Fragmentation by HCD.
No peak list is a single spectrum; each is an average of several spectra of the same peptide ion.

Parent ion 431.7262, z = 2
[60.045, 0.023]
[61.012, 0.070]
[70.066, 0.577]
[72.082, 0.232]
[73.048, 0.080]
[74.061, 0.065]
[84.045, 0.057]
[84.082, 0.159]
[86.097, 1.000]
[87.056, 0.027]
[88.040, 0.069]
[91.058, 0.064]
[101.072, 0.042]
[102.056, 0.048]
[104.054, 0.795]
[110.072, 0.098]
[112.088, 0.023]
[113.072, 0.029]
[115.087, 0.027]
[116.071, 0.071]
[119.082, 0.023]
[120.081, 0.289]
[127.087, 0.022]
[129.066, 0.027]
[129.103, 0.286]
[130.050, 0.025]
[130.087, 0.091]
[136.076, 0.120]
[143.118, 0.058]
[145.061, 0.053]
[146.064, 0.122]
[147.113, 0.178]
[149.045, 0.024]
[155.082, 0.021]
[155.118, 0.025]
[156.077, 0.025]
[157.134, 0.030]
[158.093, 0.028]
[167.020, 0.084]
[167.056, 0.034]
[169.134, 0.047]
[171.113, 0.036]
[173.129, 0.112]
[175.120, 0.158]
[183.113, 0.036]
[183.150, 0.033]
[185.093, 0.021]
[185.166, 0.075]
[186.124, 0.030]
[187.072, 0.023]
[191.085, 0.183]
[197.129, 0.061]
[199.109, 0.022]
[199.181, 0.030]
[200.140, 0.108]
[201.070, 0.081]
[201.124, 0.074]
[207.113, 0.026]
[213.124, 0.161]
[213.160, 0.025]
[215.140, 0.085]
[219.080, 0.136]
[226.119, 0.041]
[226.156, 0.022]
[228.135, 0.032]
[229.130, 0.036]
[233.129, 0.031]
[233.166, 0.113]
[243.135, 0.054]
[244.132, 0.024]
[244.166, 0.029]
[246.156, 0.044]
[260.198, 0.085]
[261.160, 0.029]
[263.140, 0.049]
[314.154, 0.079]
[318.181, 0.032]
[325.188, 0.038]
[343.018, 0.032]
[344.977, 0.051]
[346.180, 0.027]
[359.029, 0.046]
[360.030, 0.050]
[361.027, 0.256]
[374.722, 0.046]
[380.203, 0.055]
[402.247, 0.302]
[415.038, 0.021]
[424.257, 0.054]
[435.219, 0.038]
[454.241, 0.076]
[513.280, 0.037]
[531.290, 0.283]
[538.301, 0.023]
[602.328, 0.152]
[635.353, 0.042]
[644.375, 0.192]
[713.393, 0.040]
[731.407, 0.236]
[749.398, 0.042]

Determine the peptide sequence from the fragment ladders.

Given a precursor m/z of 431.7262 and a charge of 2+, the neutral mass equals 861.438 Da.

From the C-terminus, the y series, with water plus one proton (19.018) as its origin:
y1 175.120: +156.102 = R
y2 246.156: +71.036 = A
y ion 402.247: +156.091 = a gap that fits R, or G + V (order open)
y ion 531.290: +129.043 = E
y ion 644.375: +113.085 = L/I
y ion 731.407: +87.032 = S
Going from the last y ion to the whole peptide (MH+): 131.04 = M

What the steps support is MSLE[gap 156.091]AR; they leave the rest open. L stands for leucine or isoleucine, which have the same mass.

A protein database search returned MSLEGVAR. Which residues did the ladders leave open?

The gap of 156.091 is GV, calculated 156.090.
The peptide's calculated mass is 861.438 Da.

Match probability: 99%
Fragment annotation:
- immonium L/I, 86.097
- immonium M, 104.054
- y4, 402.247
- y5, 531.290
- y7, 731.407
- immonium V, 72.082
- y6, 644.375
- a2, 191.085
- y1, 175.120
- b2, 219.080
- SL-CO internal, 173.129
- LE-CO internal, 215.140
- b2-H2O, 201.070
- b3-H2O, 314.154
- SL internal, 201.124
- VA-CO internal, 143.118
- immonium E-H2O, 84.045
- LE internal, 243.135
- immonium E, 102.056
- y2, 246.156
- y7-H2O, 713.393
- y5-H2O, 513.280
- VA internal, 171.113
- SL-H2O internal, 183.113
- y2-NH3, 229.130
- GVA internal, 228.135
- y1-NH3, 158.093
- immonium R-NH3, 112.088
- EG internal, 187.072
- immonium S, 60.045